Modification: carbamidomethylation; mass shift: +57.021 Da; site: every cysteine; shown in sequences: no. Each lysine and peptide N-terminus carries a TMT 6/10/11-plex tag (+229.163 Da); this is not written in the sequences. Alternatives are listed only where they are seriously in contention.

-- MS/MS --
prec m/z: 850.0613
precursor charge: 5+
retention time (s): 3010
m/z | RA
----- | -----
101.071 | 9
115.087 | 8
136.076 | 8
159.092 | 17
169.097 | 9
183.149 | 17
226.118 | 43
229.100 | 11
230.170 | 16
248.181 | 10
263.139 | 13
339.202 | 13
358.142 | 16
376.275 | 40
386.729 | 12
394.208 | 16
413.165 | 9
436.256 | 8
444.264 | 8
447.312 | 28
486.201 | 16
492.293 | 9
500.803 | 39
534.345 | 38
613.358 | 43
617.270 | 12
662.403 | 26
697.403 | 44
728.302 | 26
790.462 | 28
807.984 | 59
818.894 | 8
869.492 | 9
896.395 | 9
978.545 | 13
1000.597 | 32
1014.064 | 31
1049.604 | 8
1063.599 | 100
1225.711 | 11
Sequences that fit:
  VDISGVSLWAKPEDAVPMEQGGQPAPQPIQQSAK (confidence 90%)
Modifications: only the fixed ones
Formula: C180[13C]12H308N45[15N]3O57S
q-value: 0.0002
Measured neutral mass: 4245.270 Da
Residues whose order the peaks leave open: V1-D2, I3-K11, P12-D14, P17-Q23, P24-A25, P26-Q27, P28-I29
Peak annotations: 101.07 (imm Q), 159.09 (imm W), 169.10 (internal-PA), 226.12 (internal-QP), 229.10 (internal-PM), 230.17 (cleaved tag), 339.20 (internal-QPI), 358.14 (internal-PME), 376.28 (y1), 386.73 (y5-H2O^2), 394.21 (internal-QPAP), 413.17 (internal-PEDA), 436.26 (internal-PQPI), 444.26 (b2), 447.31 (y2), 486.20 (internal-PMEQ), 492.29 (y7-NH3^2), 500.80 (y7^2), 534.35 (y3), 613.36 (y9^2), 662.40 (y4), 697.40 (y11^2), 790.46 (y5), 807.98 (b11^2), 869.49 (b7-H2O), 978.55 (b14^2), 1014.06 (b15^2), 1063.60 (b16^2), 1225.71 (y9)

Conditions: Source species: Oceanidesulfovibrio marinus. Sample details: run type: fraction series; strain: CS1; material: cells. Protease: trypsin. Recorded with HCD fragmentation (instrument: Q Exactive Plus).